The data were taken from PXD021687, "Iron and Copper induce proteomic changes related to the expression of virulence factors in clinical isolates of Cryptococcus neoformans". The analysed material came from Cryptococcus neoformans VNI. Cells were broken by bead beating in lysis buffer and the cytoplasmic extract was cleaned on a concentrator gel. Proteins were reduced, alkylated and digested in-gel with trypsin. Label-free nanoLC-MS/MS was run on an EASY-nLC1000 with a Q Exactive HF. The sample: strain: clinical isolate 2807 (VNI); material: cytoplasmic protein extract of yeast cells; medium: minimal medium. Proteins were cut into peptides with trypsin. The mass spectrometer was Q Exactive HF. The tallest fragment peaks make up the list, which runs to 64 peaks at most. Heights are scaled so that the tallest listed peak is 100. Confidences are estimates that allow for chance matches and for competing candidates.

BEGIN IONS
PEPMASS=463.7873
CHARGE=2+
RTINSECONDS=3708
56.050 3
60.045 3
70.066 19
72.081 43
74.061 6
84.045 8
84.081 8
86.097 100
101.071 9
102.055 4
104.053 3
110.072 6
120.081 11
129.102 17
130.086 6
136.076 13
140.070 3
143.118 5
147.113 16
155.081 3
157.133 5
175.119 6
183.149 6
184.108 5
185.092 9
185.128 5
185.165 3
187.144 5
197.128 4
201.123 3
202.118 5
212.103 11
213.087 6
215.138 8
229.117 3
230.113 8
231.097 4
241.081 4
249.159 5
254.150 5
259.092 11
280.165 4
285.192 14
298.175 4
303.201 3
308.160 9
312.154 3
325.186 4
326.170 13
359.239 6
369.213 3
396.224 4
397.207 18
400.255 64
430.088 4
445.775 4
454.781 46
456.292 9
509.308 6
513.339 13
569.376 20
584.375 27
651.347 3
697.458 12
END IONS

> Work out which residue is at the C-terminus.
Lysine, i.e. K.

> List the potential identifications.
QTIAIPGVK
Match confidence: 99%
Other possibilities: none found

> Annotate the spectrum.
imm P at 70.066, imm V at 72.081, imm T at 74.061, imm Q-NH3 at 84.045, imm K-NH3 at 84.081, imm L/I at 86.097, a1 at 101.071, y1-H2O at 129.102, y1-NH3 at 130.086, y1 at 147.113, int PG at 155.081, int IA-CO at 157.133, int IA at 185.128, int TI-CO at 187.144, int TI-H2O at 197.128, a2 at 202.118, b2-H2O at 212.103, b2-NH3 at 213.087, int TI at 215.138, b2 at 230.113, int PGV at 254.150, y3-H2O at 285.192, y3 at 303.201, b3-H2O at 325.186, b3-NH3 at 326.170, b4-H2O at 396.224, b4-NH3 at 397.207, y4 at 400.255, p-H2O++ at 454.781, b5-H2O at 509.308, y5 at 513.339, y6 at 584.375, y7 at 697.458